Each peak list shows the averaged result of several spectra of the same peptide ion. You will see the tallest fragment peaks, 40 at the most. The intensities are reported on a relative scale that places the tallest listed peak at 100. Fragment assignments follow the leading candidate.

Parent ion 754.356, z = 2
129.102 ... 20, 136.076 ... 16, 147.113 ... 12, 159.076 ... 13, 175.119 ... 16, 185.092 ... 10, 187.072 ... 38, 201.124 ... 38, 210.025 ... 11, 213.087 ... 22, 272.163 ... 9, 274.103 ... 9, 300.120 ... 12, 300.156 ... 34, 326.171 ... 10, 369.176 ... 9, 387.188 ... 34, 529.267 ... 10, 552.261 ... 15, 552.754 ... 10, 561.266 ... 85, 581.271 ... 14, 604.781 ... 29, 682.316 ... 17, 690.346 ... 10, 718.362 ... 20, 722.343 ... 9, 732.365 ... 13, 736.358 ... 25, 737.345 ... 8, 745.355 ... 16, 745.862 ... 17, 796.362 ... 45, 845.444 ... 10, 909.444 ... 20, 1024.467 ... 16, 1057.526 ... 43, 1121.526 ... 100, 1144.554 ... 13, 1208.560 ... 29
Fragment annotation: a_2 at 159.08; y_1 at 175.12; internal-SP at 185.09; b_2 at 187.07; internal-IS at 201.12; internal-PD at 213.09; a_3 at 272.16; internal-SPD at 300.12; b_3 at 300.16; internal-PDI at 326.17; b_4-H2O at 369.18; b_4 at 387.19; y_10-CH4SO++ at 529.27; y_10-H2O++ at 552.26; y_10-NH3++ at 552.75; y_10++ at 561.27; y_5 at 581.27; y_11++ at 604.78; y_6 at 682.32; y_7-CH4SO at 732.37; precursor-H2O++ at 745.36; precursor-H2O++ isotope at 745.86; y_7 at 796.36; y_8-CH4SO at 845.44; y_8 at 909.44; y_9 at 1024.47; y_10-CH4SO at 1057.53; y_10 at 1121.53; y_11-CH4SO at 1144.55; y_11 at 1208.56
Top hit: GEISPDINTAM(+15.99)TSR, probability 0.99
Mods: oxidation on M11
Theoretical neutral mass: 1506.6984 Da

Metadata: The sample derives from Escherichia coli. These are HCD spectra.